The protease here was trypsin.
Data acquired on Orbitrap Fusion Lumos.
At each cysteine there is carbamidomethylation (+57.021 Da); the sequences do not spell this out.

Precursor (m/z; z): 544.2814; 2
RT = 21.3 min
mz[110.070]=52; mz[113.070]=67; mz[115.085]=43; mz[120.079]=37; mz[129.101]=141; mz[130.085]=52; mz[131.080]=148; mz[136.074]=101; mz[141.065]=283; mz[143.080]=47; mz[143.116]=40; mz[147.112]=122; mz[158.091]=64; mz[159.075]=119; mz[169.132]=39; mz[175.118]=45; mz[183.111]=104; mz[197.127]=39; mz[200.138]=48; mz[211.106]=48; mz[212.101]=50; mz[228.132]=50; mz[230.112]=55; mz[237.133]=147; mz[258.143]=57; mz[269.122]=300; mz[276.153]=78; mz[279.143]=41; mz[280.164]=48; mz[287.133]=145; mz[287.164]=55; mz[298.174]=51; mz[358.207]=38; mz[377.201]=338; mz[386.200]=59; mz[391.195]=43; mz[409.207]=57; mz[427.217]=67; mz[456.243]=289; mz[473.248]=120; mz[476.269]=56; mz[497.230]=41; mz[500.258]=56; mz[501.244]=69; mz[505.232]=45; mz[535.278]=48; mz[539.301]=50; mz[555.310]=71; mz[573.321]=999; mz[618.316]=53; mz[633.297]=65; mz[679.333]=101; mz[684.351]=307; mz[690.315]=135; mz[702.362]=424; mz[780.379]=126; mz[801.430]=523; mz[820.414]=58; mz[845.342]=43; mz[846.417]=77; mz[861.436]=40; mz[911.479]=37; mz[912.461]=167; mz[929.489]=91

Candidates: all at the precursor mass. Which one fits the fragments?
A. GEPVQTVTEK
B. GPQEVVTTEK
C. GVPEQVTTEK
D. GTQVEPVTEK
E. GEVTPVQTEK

Best fit: D

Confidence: almost certain
Fragment matches: y1 (147.112), y2 (276.153), y3 (377.201), y4 (476.269), y5 (573.321), y5++ (287.164), y6 (702.362), y7 (801.430), y8 (929.489), b2 (159.075), b3 (287.133), b4 (386.200), y1-H2O (129.101), y1-NH3 (130.085), y2-H2O (258.143), y5-H2O (555.310), y6-H2O (684.351), y8-H2O (911.479), y8-NH3 (912.461), y8-H2O++ (456.243), b2-H2O (141.065), b3-H2O (269.122), b5-H2O (497.230), a2 (131.080), a4 (358.207), p-H2O++ (535.278), internal PV-CO (169.132), internal PV (197.127), internal QV-CO (200.138), internal TQ-H2O (212.101), internal QV (228.132), internal TQ (230.112), internal PVT-H2O (280.164), internal PVT (298.174), internal EPVT (427.217)